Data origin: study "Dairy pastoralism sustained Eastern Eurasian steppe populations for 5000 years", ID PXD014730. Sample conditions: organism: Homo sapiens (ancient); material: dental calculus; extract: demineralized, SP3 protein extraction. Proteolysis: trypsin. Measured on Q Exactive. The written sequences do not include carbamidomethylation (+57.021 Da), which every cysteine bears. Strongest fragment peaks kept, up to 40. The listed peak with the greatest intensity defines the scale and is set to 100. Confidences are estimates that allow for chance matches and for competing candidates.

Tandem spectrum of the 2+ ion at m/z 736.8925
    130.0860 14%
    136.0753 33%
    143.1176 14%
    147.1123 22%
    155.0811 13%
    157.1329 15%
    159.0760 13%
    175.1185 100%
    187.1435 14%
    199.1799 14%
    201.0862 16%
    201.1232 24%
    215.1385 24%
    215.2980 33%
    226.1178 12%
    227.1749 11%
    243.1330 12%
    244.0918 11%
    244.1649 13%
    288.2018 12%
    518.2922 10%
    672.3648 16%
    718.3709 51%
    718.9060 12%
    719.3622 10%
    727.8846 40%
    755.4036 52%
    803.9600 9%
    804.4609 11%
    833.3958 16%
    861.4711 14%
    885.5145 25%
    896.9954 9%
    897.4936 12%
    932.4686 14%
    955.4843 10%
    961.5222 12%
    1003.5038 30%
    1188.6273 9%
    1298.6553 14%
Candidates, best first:
1) EALRAVDAETLER: very high, 99%
Elemental formula: C61H105N19O23; Error: +5.0 ppm; Bond coverage: 8 of 12; Neutral mass: 1471.770 Da; Order taken from the database: L3-R4, A8-E9, T10-E12
Fragment assignments:
175.1185	y1
187.1435	internal-TL-CO
201.0862	b2
215.1385	internal-TL
243.1330	internal-LE
518.2922	y4
672.3648	y12 2+
718.3709	y6
727.8846	p-H2O 2+
755.4036	b7
833.3958	y7
932.4686	y8
955.4843	b9
1003.5038	y9
1298.6553	b12